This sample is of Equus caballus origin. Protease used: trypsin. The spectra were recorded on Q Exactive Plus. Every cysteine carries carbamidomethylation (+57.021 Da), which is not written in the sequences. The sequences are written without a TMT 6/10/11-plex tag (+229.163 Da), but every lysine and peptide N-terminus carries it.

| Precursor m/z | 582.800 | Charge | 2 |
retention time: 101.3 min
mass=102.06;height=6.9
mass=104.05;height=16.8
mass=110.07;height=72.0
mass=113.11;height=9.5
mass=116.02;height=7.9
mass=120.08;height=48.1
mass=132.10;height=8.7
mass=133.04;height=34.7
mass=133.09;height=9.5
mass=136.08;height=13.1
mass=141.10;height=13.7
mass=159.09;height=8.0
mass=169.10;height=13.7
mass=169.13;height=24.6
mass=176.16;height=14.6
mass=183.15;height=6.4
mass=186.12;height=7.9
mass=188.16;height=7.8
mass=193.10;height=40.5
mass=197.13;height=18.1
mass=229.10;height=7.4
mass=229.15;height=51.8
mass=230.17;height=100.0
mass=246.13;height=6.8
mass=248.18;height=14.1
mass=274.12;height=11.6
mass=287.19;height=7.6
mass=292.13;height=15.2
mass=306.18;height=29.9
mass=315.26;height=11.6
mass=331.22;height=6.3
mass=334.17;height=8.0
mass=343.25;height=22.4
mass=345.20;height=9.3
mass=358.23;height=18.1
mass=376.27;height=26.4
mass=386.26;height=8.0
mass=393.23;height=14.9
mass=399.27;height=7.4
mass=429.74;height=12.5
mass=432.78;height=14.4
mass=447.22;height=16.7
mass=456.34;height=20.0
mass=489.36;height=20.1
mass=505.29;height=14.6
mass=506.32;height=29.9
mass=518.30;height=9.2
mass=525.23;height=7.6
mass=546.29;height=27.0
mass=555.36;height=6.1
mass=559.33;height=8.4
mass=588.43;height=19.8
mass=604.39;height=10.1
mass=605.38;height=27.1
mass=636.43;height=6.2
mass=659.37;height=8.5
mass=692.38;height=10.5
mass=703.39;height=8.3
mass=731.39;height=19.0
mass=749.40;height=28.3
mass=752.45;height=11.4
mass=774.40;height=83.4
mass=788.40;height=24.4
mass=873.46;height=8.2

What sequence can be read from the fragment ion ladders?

The 2+ precursor ion, m/z 582.800, has neutral mass 1163.585 Da.

From the N-terminus, the b series, with one proton (1.007) as its origin:
b1 287.19: +286.18 = G with the terminal +229.16
b2 447.22: +160.03 = C(+57.02)
b3 546.29: +99.07 = V
b4 659.37: +113.08 = L/I
b5 774.40: +115.03 = D
b6 873.46: +99.06 = V
From the final b ion to the whole peptide (MH+ minus water): 273.12 = perhaps C(+57.02) + L/I, or S + W (order unknown)

Reading, N- to C-terminus: GCVLDV[gap 273.12] (unresolved stretches are given as masses). Read L as L or I.

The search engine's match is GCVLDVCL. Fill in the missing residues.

273.12 Da is C[+57.0215]L, whose residues add up to 273.115.
Its calculated mass is 1163.588 Da, and the precursor gives 1163.585.

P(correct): 0.99
Annotated peaks:
  132.10 y1
  133.04 immonium C(cam)
  230.17 cleaved tag
  274.12 y2-H2O
  287.19 b1
  292.13 y2
  447.22 b2
  518.30 a3
  546.29 b3
  659.37 b4
  774.40 b5
  873.46 b6